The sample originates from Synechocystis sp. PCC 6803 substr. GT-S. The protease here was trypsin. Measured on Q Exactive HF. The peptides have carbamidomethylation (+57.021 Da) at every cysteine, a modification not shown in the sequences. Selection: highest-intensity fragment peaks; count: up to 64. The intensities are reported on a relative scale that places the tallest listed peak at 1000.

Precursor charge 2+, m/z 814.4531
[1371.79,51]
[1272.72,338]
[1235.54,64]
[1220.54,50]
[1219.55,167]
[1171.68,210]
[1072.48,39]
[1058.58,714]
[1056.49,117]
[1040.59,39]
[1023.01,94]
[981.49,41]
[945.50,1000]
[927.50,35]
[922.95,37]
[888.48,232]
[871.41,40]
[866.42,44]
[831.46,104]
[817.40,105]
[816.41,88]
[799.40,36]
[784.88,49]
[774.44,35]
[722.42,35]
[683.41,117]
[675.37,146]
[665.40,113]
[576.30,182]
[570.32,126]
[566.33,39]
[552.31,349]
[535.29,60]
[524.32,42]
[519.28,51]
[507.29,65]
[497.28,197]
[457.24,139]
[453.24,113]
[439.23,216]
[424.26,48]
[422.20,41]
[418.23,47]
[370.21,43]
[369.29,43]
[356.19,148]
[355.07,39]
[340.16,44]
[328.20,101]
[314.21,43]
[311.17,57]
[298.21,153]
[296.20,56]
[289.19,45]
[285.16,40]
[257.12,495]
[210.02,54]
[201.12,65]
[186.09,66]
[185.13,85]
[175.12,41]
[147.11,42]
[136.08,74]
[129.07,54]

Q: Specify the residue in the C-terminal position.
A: The residue is lysine (K).

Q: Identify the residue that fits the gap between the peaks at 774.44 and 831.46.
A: With a residue mass of 57.02, glycine (G) matches the gap of 57.02.

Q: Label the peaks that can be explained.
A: y1 +K 147.11 | y3 +AA 289.19 | y4 +E 418.23 | y5 +T 519.28 | y6 +G 576.30 | y7 +V 675.37 | y8 +V 774.44 | y9 +G 831.46 | y10 +G 888.48 | y11 +G 945.50 | y12 +L 1058.58 | y13 +I 1171.68 | y14 +T 1272.72 | y15 +V 1371.79 | b2 +AG 129.07 | b3 +Q 257.12 | b4 +V 356.19 | b5 +T 457.24 | b6 +I 570.32 | b7 +L 683.41 | y2-NH3 201.12 | y11-H2O 927.50 | b5-H2O 439.23 | b6-H2O 552.31 | b7-H2O 665.40 | b8-H2O 722.42 | a4 328.20 | int(GQ) 186.09 | int(GQV) 285.16 | int(VTI-H2O) 296.20 | int(VTI) 314.21

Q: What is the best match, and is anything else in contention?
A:
1) AGQVTILGGGVVGTEAAK (prob. 99%)